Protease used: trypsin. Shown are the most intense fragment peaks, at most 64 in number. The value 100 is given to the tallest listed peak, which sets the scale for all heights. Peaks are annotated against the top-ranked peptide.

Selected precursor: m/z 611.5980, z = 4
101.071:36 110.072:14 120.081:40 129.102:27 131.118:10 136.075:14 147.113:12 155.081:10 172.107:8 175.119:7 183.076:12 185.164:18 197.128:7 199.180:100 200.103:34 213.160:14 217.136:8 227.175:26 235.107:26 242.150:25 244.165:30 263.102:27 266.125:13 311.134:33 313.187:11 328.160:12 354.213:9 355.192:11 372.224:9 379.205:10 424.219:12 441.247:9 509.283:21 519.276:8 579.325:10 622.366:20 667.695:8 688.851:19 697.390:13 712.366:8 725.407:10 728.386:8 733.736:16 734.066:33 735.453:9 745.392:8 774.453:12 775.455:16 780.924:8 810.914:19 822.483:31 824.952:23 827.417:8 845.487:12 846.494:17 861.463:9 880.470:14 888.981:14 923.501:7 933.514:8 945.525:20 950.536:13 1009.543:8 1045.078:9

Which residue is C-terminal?
Lysine, K.

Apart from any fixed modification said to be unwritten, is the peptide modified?
No modification to report.

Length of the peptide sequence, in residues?
It contains 21 residues.

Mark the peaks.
{"y1": 147.113, "y2": 244.165, "y3": 372.224, "y4": 509.283, "y5": 622.366, "y6": 735.453, "y7": 822.483, "y8": 950.536, "y12++": 725.407, "y14++": 824.952, "y15++": 888.981, "y16++": 945.525, "y18++": 1045.078, "b2": 227.175, "y1-H2O": 129.102, "y3-H2O": 354.213, "y8-NH3": 933.514, "y13-NH3++": 780.924, "y15-NH3++": 880.470, "a2": 199.180, "int(QA-CO)": 172.107, "int(QA)": 200.103, "int(LQ)": 242.150, "int(HQ)": 266.125, "int(LQA)": 313.187, "int(QAQ)": 328.160, "int(LQAQ)": 441.247, "Q immonium": 101.071, "H immonium": 110.072}

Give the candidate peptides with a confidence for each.
LLQAQLQAQKEELQSLLHQPK
Probability correct: 0.99
Competing matches: none close

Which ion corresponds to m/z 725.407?
m/z 725.407 = y12++; the last 12 residues (KEELQSLLHQPK), charge 2+.

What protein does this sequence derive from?
Pre-B-cell leukemia transcription factor-interacting protein 1 (Pbxip1, Q3TVI8), residues 284 to 304.

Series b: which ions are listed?
b2.